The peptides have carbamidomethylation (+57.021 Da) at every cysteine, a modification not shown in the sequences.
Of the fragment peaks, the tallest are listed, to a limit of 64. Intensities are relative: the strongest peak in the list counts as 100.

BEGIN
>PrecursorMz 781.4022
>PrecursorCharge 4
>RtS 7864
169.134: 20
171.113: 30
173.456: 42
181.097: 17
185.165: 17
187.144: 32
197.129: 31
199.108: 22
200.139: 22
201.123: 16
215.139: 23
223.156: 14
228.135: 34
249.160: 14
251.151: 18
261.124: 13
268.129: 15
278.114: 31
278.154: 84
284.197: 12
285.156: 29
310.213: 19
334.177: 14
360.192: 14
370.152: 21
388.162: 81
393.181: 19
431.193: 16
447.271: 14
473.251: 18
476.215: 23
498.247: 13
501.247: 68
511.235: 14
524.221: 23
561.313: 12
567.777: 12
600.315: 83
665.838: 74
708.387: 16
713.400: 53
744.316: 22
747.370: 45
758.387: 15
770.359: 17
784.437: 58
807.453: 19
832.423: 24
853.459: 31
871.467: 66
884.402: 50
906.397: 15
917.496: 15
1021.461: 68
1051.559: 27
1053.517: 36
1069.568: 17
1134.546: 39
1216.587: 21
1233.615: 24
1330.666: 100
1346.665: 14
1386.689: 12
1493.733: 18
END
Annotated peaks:
169.13	int. PV-CO
171.11	int. LG
181.10	int. PT-H2O
197.13	int. PV
199.11	int. PT
200.14	int. NL-CO
223.16	int. HI-CO
228.14	int. NL
251.15	int. HI
261.12	y2-NH3
278.11	int. YN
278.15	y2
284.20	int. VIA
285.16	int. NLG
310.21	int. PVI
334.18	int. GIY
360.19	int. YPV
370.15	b3-H2O
388.16	b3
393.18	y3
447.27	int. PVIH
473.25	a4
476.22	int. PTYN
498.25	int. HNFV
501.25	b4
511.24	y8 2+
524.22	y4
561.31	int. PVIHN
567.78	y9 2+
600.32	b5
665.84	y11 2+
708.39	int. PVIHNF
713.40	b6
747.37	y12 2+
770.36	y6
784.44	b7
832.42	y14 2+
853.46	b8-H2O
871.47	b8
884.40	y7
1021.46	y8
1069.57	b10
1134.55	y9
1216.59	y10-NH3
1233.62	y10
1330.67	y11
1346.67	b12
1493.73	y12
Peptide candidates:
- YSHIVIASPTYNLGIYPVIHNFVMDMK [possible]
- YSHLVIASPTYNLGIYPVIHNFVMDMK [possible]
Mass alone cannot separate the I and L versions.
Measured neutral mass: 3121.580 Da

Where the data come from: This one is from Fusobacterium nucleatum subsp. nucleatum ATCC 23726. Recorded for this sample: strain: ATCC 23726; material: cells; genome: NZ_CP028109.1. Peptides were generated by digestion with trypsin. MS2 spectra: HCD, acquired on Orbitrap Fusion.